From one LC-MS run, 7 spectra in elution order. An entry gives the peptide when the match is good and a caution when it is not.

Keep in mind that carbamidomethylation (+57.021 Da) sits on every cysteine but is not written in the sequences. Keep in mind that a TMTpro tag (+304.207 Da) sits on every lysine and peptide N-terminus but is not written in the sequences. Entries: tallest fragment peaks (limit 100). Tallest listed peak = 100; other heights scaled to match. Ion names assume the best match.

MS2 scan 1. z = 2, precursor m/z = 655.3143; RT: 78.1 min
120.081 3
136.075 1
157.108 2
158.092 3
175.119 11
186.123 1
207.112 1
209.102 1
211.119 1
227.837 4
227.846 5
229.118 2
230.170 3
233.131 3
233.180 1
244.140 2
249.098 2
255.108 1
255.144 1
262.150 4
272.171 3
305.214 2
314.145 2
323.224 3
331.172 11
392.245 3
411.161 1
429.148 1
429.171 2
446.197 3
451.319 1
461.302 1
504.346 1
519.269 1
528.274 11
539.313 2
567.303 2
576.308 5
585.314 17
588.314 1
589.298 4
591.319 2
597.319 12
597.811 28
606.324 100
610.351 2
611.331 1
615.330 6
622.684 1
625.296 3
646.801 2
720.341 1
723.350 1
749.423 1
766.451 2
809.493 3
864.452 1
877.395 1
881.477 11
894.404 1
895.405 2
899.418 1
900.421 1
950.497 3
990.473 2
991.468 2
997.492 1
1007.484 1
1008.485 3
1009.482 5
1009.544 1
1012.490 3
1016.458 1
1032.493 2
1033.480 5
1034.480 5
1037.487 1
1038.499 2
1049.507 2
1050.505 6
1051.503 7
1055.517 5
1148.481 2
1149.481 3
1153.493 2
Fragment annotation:
- 606.324: precursor-98^2+
- 175.119: y1
- 331.172: y3-98
- 881.477: b5
- 262.150: y2
- 158.092: y1-17
- 392.245: b1
- 950.497: b6-98
- 446.197: y4-98
- 120.081: Imm-F
- 646.801: precursor-17^2+
- 539.313: b2
- 157.108: y1-18
- 305.214: cleaved tag
- 610.351: b3
- 766.451: b4
- 244.140: y2-18
- 864.452: b5-17
- 429.148: y3
- 519.269: b7-98^2+
- 749.423: b4-17
Suggested sequence: SFARDS[+79.9663]SR
Probability: 85%
Runners-up: SFARDSS[+79.9663]R (confidence 15%)
The site of the modification is ambiguous.
Explained intensity: 45%; Bonds covered: 7 of 7; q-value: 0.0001; Neutral mass: 1308.614 Da; Residues the ladder does not order: none

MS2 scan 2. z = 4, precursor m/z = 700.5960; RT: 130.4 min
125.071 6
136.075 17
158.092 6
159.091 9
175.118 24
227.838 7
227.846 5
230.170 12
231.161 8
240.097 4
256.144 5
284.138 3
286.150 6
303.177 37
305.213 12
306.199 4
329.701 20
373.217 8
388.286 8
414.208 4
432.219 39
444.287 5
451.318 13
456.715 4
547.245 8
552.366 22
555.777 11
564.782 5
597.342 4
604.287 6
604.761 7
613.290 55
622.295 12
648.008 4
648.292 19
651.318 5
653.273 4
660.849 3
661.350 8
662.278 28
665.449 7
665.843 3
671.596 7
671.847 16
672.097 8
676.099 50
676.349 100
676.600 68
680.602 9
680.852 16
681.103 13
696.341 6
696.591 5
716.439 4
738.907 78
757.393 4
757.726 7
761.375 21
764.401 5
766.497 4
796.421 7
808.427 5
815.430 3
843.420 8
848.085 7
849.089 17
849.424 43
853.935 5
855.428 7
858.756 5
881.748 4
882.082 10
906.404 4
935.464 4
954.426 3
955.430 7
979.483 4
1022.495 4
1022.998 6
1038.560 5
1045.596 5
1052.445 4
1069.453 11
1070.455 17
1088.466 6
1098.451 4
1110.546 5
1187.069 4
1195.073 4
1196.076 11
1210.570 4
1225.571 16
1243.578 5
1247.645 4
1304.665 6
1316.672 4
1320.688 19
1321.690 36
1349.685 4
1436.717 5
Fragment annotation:
- 676.349: precursor-98^4+ isotope
- 738.907: y9^2+
- 676.600: precursor-98^4+ 2nd isotope
- 613.290: b8-98^2+
- 676.099: precursor-98^4+
- 432.219: y3
- 303.177: y2
- 662.278: b8^2+
- 175.118: y1
- 761.375: y6
- 329.701: b3-98^2+
- 648.292: y5
- 136.075: Imm-Y
- 1225.571: b8-98
- 305.213: cleaved tag
- 555.777: b7-98^2+
- 159.091: Imm-W
- 547.245: y4
- 231.161: b1^2+
- 373.217: b4-98^2+
- 796.421: y10^2+
- 604.761: b7^2+
- 1022.998: y14^2+ isotope
- 286.150: y2-17
- 158.092: y1-17
- 696.341: precursor-17^4+
- 696.591: precursor-17^4+ isotope
- 1045.596: int PWKITD
- 853.935: y11^2+
- 1110.546: b7-98
- 256.144: int PW-28
- 597.342: y7^2+
- 456.715: b5-18^2+
- 935.464: y12^2+
- 1022.495: y14^2+
- 414.208: y3-18
- 716.439: int PWK
- 653.273: b8-18^2+
- 284.138: int PW
Suggested sequence: RQS[+79.9663]SSYDDPWKITDEQR
Probability: 98%
Runners-up: none
Explained intensity: 59%; Bonds covered: 13 of 16; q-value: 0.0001; Neutral mass: 2798.355 Da; Residues the ladder does not order: Q2-S3, P9-W10

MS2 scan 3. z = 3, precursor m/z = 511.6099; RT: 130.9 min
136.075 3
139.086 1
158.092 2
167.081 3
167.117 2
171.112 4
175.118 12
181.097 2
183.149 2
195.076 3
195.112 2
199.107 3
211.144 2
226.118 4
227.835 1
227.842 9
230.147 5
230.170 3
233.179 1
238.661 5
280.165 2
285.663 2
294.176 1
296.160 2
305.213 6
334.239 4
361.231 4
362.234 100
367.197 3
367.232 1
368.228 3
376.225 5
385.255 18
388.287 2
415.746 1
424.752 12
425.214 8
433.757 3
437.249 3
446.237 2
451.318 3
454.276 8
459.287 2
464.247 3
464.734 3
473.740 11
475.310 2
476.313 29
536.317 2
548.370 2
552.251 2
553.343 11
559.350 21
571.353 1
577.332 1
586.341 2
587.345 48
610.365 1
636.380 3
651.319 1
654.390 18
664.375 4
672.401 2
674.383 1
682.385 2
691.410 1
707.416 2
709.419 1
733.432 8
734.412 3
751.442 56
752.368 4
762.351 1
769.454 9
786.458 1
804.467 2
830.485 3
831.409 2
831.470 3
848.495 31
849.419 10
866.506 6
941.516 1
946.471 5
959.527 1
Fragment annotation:
- 362.234: b1
- 751.442: y7-98
- 587.345: b3
- 848.495: y8-98
- 559.350: a3
- 654.390: y6-98
- 385.255: y3
- 424.752: y8-98^2+
- 175.118: y1
- 473.740: y8^2+
- 553.343: y5-98
- 849.419: y7
- 454.276: y4-98
- 425.214: y7^2+
- 305.213: cleaved tag
- 946.471: y8
- 376.225: y7-98^2+
- 752.368: y6
- 334.239: a1
- 226.118: int PQ
- 171.112: int PT-28
- 368.228: y3-17
- 199.107: int PT
- 464.734: y8-18^2+
- 158.092: y1-17
- 181.097: int PT-18
- 183.149: int PI-28
- 211.144: int PI
- 459.287: b2
- 195.112: int PP
- 831.409: y7-18
- 167.117: int PP-28
- 296.160: int PPT
- 552.251: y4
- 651.319: y5
Suggested sequence: GPQPPTVS[+79.9663]PIR
Probability: 99%
Runners-up: none
Explained intensity: 73%; Bonds covered: 9 of 10; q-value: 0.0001; Neutral mass: 1531.808 Da; Residues the ladder does not order: P9-I10

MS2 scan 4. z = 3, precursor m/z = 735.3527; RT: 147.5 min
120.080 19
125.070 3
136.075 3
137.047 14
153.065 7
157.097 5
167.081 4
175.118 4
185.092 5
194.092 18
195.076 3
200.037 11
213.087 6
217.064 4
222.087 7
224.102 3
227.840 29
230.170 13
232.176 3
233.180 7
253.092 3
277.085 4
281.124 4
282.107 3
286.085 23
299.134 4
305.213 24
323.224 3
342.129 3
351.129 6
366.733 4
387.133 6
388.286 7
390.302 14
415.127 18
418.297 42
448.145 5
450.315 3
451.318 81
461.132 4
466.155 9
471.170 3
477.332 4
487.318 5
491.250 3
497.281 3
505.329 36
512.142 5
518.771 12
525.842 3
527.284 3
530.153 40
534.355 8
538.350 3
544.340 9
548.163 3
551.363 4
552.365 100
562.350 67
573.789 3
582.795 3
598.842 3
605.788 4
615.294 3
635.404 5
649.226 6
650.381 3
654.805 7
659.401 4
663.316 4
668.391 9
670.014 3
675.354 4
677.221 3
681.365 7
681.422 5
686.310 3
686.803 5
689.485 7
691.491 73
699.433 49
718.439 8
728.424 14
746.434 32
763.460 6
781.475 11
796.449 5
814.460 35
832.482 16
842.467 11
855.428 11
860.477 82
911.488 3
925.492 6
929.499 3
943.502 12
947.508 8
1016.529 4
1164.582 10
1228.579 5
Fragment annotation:
- 552.365: y2
- 860.477: b6
- 451.318: y1
- 562.350: b3
- 699.433: y3
- 418.297: b1
- 505.329: b2
- 814.460: y4
- 746.434: b5
- 305.213: cleaved tag
- 120.080: Imm-F
- 832.482: a6
- 390.302: a1
- 728.424: b5-18
- 943.502: y5
- 842.467: b6-18
- 544.340: b3-18
- 947.508: b7
- 534.355: a3
- 718.439: a5
- 925.492: y5-18
- 681.422: y3-18
- 796.449: y4-18
- 487.318: b2-18
- 157.097: int PS-28
- 185.092: int PS
- 167.081: int PS-18
- 1016.529: b8-98
- 477.332: a2
- 299.134: int PSN
- 659.401: b4
- 277.085: int M[+15.9949]E
- 281.124: int PSN-18
- 929.499: b7-18
Suggested sequence: LSGPSNSS[+79.9663]M[+15.9949]EDFTK
Probability: 95%
Runners-up: none
Explained intensity: 59%; Bonds covered: 12 of 13; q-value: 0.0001; Neutral mass: 2203.036 Da; Residues the ladder does not order: S8-M9
Likely also present: ISYIPDEEVSSPSPPQR (3+, m/z 735.72): y1 175.118, y4 497.281, b3 668.391, y6 681.365, b4 781.475, y8 855.428

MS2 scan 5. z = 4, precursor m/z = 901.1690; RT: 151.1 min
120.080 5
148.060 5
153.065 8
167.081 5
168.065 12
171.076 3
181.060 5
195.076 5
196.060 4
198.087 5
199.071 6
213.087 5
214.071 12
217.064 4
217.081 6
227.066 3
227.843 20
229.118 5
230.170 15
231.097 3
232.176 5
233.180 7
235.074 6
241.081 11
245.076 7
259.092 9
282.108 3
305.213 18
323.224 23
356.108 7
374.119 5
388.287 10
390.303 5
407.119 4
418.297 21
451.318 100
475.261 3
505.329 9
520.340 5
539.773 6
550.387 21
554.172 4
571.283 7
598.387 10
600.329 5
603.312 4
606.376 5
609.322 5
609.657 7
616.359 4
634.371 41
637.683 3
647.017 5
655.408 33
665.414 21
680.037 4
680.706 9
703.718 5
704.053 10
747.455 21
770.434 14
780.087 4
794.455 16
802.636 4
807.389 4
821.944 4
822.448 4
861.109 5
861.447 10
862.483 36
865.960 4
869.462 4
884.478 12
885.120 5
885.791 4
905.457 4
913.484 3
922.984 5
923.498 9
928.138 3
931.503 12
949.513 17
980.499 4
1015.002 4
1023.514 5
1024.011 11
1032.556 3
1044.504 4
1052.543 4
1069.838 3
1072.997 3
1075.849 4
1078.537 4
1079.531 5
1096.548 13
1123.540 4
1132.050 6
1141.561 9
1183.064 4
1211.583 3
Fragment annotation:
- 451.318: y1
- 634.371: b3
- 862.483: b5
- 655.408: y3
- 747.455: b4
- 418.297: b1
- 305.213: cleaved tag
- 949.513: b6
- 1096.548: b7
- 931.503: b6-18
- 598.387: y2
- 505.329: b2
- 120.080: Imm-F
- 390.303: a1
- 606.376: a3
- 1078.537: b7-18
- 616.359: b3-18
- 1123.540: y7-17
- 1032.556: b7-64
Suggested sequence: ISELDSM[+15.9949]M[+15.9949]SESDNSKS[+79.9663]PCNNGFK
Probability: 40%
Runners-up: ISELDSM[+15.9949]M[+15.9949]S[+79.9663]ESDNSKSPCNNGFK (confidence 20%); ISELDSM[+15.9949]M[+15.9949]SES[+79.9663]DNSKSPCNNGFK (confidence 15%); ISELDSM[+15.9949]M[+15.9949]SESDNS[+79.9663]KSPCNNGFK (confidence 10%)
The site of the modification is ambiguous.
Neutral mass: 3600.647 Da

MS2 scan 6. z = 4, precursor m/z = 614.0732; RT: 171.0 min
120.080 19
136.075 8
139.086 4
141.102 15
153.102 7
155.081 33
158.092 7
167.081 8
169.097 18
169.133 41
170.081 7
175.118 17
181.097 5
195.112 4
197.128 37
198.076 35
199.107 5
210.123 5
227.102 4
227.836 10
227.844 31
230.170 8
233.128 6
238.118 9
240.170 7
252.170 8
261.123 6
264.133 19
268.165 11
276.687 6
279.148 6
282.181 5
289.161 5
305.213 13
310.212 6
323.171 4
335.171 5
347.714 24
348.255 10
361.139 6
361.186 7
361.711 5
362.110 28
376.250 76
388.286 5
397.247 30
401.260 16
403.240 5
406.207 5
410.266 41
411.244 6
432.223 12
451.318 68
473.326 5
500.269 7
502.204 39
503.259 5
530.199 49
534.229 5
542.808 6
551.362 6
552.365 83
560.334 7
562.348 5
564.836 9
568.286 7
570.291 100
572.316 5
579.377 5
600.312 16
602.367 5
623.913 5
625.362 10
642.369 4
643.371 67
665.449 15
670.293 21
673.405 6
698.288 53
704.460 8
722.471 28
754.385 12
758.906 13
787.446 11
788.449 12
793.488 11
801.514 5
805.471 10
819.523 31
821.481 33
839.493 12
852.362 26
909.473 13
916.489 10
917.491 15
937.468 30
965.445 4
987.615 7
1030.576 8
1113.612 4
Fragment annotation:
- 552.365: y2
- 376.250: b1
- 451.318: y1
- 643.371: b4-98
- 530.199: int PPS[+79.9663]PA
- 410.266: y5^2+
- 819.523: y5
- 937.468: b6
- 722.471: y4
- 362.110: int PPS[+79.9663]
- 401.260: y5-18^2+
- 665.449: y3
- 305.213: cleaved tag
- 909.473: a6
- 758.906: y12^2+
- 839.493: b6-98
- 268.165: int PGL
- 348.255: a1
- 704.460: y4-18
- 560.334: b3
- 987.615: y7
- 276.687: y2^2+
- 801.514: y5-18
- 323.171: int PAPG
Suggested sequence: APST[+79.9663]PVPPS[+79.9663]PAPAPGLTK
Probability: 95%
Runners-up: none
Explained intensity: 39%; Bonds covered: 9 of 17; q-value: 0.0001; Neutral mass: 2452.264 Da; Residues the ladder does not order: P2-S3, T4-V6, P7-A11, P12-A13

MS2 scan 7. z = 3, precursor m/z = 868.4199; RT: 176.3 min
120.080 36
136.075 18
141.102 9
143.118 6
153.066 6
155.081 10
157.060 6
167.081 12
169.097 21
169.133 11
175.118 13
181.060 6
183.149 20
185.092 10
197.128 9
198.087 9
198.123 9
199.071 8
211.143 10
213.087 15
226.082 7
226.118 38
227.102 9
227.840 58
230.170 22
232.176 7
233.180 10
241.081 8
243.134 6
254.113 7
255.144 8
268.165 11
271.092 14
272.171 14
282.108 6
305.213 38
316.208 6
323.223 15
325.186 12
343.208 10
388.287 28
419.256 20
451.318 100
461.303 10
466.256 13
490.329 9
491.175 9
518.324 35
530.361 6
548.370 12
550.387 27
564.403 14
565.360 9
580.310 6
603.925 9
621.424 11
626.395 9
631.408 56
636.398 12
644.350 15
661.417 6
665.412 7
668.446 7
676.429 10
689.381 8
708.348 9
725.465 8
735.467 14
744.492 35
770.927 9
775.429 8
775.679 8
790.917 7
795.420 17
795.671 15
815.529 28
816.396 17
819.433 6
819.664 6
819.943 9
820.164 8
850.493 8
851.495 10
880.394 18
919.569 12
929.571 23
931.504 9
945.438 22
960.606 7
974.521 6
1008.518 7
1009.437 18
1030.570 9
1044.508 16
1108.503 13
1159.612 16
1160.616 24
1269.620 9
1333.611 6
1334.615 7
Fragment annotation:
- 631.408: b3
- 305.213: cleaved tag
- 120.080: Imm-F
- 744.492: b4
- 518.324: b2
- 815.529: b5
- 929.571: b6
- 945.438: y9-64
- 419.256: b1
- 1009.437: y9
- 880.394: y8
- 816.396: y8-64
- 1044.508: y10-64
- 644.350: y6-64
- 272.171: y2
- 175.118: y1
- 1108.503: y10
- 325.186: int PQV
- 343.208: y3
- 708.348: y6
- 490.329: a2
- 1269.620: y12-64
- 255.144: y2-17
- 1334.615: y12 isotope
- 1333.611: y12
Suggested sequence: NVLLANSSS[+79.9663]PQVEGDFAM[+15.9949]APR
Probability: 65%
Runners-up: NVLLANS[+79.9663]SSPQVEGDFAM[+15.9949]APR (confidence 20%); NVLLANSS[+79.9663]SPQVEGDFAM[+15.9949]APR (confidence 15%)
The site of the modification is ambiguous.
Neutral mass: 2602.238 Da

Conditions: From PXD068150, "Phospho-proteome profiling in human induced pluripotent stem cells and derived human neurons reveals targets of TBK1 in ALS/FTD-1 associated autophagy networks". This one is from Homo sapiens. Sample details: method: TMTpro 18-plex, Orbitrap HCD MS2. The digest was prepared with trypsin. Precursor fragmentation: HCD.